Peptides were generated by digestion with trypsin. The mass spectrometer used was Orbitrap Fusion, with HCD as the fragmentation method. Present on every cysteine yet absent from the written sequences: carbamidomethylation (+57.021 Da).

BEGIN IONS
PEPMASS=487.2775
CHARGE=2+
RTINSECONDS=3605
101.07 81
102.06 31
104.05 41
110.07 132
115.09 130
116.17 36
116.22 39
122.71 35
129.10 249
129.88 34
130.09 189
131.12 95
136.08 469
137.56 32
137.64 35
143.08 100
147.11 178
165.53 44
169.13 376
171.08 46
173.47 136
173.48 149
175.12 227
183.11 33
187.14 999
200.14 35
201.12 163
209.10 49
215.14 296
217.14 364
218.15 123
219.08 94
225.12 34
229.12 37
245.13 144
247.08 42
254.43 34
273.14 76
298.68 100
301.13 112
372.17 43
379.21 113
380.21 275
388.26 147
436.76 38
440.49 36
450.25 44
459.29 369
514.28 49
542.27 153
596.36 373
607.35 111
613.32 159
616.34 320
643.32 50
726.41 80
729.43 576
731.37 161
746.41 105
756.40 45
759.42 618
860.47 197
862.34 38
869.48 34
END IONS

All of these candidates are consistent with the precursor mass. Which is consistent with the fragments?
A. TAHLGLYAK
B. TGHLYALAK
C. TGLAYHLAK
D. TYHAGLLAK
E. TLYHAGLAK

Answer E: TLYHAGLAK. Matched b and y ions by option: 4 for A, 5 for B, 5 for C, 5 for D and 12 for E.

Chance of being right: 99%
Peak assignments:
147.11	y1
218.15	y2
388.26	y4
459.29	y5
596.36	y6
298.68	y6++
759.42	y7
380.21	y7++
436.76	y8++
215.14	b2
643.32	b6
756.40	b7
129.10	y1-H2O
130.09	y1-NH3
200.14	y2-H2O
201.12	y2-NH3
187.14	a2
209.10	HA internal
273.14	YH-CO internal
301.13	YH internal
372.17	YHA internal
379.21	HAGL internal
110.07	Imm-H
136.08	Imm-Y